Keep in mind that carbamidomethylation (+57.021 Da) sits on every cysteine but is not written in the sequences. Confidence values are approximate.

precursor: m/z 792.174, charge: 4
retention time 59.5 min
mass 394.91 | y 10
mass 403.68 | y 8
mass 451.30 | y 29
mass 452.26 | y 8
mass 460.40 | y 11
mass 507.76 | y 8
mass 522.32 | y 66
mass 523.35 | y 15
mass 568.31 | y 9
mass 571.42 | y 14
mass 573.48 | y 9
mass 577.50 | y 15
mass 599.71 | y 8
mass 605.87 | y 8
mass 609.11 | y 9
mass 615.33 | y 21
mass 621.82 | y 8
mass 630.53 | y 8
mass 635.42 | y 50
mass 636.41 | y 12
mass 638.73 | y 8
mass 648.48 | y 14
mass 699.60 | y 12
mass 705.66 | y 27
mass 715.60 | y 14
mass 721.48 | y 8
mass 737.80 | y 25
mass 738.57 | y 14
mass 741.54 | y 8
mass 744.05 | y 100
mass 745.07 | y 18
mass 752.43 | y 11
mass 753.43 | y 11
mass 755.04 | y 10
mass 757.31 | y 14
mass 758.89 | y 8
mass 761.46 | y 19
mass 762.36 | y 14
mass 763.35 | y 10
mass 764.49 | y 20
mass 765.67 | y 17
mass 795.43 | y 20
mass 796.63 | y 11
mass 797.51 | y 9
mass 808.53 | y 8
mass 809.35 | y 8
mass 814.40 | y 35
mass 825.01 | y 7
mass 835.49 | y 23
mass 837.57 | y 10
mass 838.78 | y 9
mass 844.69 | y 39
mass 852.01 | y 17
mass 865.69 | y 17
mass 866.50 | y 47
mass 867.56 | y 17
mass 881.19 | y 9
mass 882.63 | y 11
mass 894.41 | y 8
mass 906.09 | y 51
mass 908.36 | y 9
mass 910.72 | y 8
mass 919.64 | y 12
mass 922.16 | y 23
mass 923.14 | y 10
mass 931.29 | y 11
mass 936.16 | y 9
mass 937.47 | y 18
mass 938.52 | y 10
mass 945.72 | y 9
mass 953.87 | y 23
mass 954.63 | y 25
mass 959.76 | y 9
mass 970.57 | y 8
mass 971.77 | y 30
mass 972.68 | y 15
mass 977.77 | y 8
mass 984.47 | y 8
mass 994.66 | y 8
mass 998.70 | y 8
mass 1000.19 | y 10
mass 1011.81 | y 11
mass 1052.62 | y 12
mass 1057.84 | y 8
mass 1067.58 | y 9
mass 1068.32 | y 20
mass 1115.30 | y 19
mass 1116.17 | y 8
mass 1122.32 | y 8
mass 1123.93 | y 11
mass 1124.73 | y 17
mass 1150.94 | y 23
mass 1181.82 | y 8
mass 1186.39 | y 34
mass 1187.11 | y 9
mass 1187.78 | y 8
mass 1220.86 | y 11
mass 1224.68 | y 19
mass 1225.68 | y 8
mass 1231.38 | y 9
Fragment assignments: 451.30 (y3 +YIR); 522.32 (y4 +A); 635.42 (y5 +I); 795.43 (y6 +C); 866.50 (y7 +A); 937.47 (y8 +A); 1052.62 (y9 +D); 1224.68 (y11 +GD); 1067.58 (y19++); 1231.38 (y22++ +TII); 568.31 (b5); 403.68 (b7++ +HT); 573.48 (b10++ +IIL); 865.69 (b15++); 922.16 (b16++ +L); 971.77 (b17++ +V); 1000.19 (b18++ +G); 1057.84 (b19++ +D); 744.05 (b20+++ +D); 1150.94 (b21++ +A); 1186.39 (b22++ +A); 844.69 (b23+++ +C); 1115.30 (b20++ or y20-H2O++); 452.26 (y3 isotope); 523.35 (y4 isotope); 636.41 (y5 isotope); 867.56 (y7 isotope); 938.52 (y8 isotope); 1225.68 (y11 isotope)
Peptide call: S(fo)NKPIHTIILNPHVHLVGDDAACIAYIR
How sure: 0.40
Other possibilities: (fo)-SNKPIHTIILNPHVHLVGDDAACIAYIR (confidence 0.35); SNKPIHT(fo)IILNPHVHLVGDDAACIAYIR (confidence 0.05); another sequence or form (confidence 0.20)

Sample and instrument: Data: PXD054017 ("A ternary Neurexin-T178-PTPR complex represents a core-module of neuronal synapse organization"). Species listed for the study: Mus musculus and Rattus norvegicus. Conditions of this sample: material: brain membrane fraction; treatment: control IgG affinity purification; method: Orbitrap Elite, CID top10. Proteolytic enzyme: trypsin. Fragmentation = CID. Fragments were measured at unit resolution, so match them within 0.5 m/z.